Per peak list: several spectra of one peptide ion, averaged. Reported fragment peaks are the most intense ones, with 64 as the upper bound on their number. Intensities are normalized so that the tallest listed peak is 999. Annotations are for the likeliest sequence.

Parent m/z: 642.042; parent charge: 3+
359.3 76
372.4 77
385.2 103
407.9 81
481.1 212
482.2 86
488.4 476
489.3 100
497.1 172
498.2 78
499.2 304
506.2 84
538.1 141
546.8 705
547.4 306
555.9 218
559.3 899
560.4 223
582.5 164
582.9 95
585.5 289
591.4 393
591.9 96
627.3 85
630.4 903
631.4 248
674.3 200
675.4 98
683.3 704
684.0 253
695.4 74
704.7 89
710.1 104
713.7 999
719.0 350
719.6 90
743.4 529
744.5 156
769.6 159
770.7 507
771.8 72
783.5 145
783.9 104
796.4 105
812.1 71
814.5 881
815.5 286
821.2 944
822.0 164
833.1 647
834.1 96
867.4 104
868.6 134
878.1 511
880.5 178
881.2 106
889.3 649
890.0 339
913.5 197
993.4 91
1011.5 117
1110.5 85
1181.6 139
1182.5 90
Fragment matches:
359.3 → y3
488.4 → y4
559.3 → y5
630.4 → y6
743.4 → y7
372.4 → y7 2+
814.5 → y8
407.9 → y8 2+
913.5 → y9
713.7 → y14 2+
770.7 → y15 2+
821.2 → y16 2+
385.2 → b4
499.2 → b5
695.4 → b7
1011.5 → b10
506.2 → b10 2+
1110.5 → b11
555.9 → b11 2+
1181.6 → b12
591.4 → b12 2+
683.3 → b14 2+
719.0 → b15 2+
783.5 → b16 2+
833.1 → b17 2+
889.3 → b18 2+
812.1 → y16-H2O 2+
868.6 → y17-H2O 2+
546.8 → b11-H2O 2+
582.5 → b12-H2O 2+
710.1 → b15-H2O 2+
880.5 → b18-H2O 2+
489.3 → y4 isotope
560.4 → y5 isotope
631.4 → y6 isotope
744.5 → y7 isotope
815.5 → y8 isotope
1182.5 → b12 isotope
Peptide matches:
1) GIITNPVNTTVAIAAEVLK: secure
Molecular formula: C86H150N22O27
Matched intensity: 76%
From protein: Malate dehydrogenase (mdh, P61889)
Protein's organism: Escherichia coli
Order not fixed by the main ion series: G1-I3, P6-V7, N8-T10

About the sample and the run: The sample derives from Escherichia coli. Fragmentation type: CID. Fragments were measured at unit resolution, so match them within 0.5 m/z.